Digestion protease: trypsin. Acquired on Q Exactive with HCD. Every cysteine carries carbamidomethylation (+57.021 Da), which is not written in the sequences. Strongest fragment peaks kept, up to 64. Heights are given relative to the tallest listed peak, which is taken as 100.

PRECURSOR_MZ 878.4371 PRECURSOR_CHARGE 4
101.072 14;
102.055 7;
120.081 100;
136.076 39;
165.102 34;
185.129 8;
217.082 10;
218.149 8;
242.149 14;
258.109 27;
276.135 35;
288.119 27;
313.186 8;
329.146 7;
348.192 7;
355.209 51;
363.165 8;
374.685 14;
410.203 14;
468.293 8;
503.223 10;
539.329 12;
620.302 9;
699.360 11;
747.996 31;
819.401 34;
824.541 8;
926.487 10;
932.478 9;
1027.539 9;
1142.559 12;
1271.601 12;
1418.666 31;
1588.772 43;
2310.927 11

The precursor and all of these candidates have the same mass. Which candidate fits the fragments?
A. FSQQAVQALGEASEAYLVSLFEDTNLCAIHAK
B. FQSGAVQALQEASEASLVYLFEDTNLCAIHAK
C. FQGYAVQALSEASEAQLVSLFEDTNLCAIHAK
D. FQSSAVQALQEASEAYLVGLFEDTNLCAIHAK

D. Per candidate, the matched b and y ions number 11 for A, 12 for B, 11 for C and 16 for D.

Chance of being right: 99%
Annotated peaks:
120.08	imm. F
355.21	y3
1588.77	y14
136.08	imm. Y
276.14	b2
819.40	b8
1418.67	y12
288.12	int. EAS
258.11	int. QE
101.07	imm. Q
242.15	int. LQ
1142.56	y10
539.33	y5
1271.60	y11
699.36	y6
217.08	int. SE
503.22	b5-H2O
926.49	y8
620.30	b6
1027.54	y9
932.48	b9
468.29	y4
218.15	y2
313.19	int. QAL
185.13	int. AL
363.17	b3
329.15	int. QEA
102.06	imm. E
348.19	int. AYL